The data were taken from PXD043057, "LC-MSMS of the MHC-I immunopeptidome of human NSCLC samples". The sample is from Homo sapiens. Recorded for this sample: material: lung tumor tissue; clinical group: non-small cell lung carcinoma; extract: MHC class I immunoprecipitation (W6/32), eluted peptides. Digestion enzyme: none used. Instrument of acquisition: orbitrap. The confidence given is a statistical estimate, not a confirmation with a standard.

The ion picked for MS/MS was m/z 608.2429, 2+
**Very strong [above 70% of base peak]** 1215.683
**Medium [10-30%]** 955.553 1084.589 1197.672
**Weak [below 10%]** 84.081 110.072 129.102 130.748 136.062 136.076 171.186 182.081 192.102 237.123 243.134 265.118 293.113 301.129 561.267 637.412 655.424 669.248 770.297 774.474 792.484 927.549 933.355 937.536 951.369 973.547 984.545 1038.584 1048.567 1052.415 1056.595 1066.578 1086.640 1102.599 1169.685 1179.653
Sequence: YTDESEHATY (high)
Modified residues: none
Chemical formula: C52H70N12O22
Monoisotopic mass: 1214.4728 Da
Mass error: -1.2 ppm
Share of listed intensity explained: 10%
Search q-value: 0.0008
Protein match: Anoctamin-3 (ANO3, Q9BYT9)
Taxon: Homo sapiens
Measured neutral mass: 1214.471 Da
Peak assignments:
immonium Y 136.076
y8 951.369
a2 237.123
b2 265.118
immonium H 110.072
y9 1052.415
y1 182.081
b8 933.355
Probable co-eluting peptide: ELRKKHYEL (2+, m/z 608.35): b2 243.134, y4 561.267, b5 655.424, b6 792.484, b7 955.553, b8 1084.589, y8 1086.640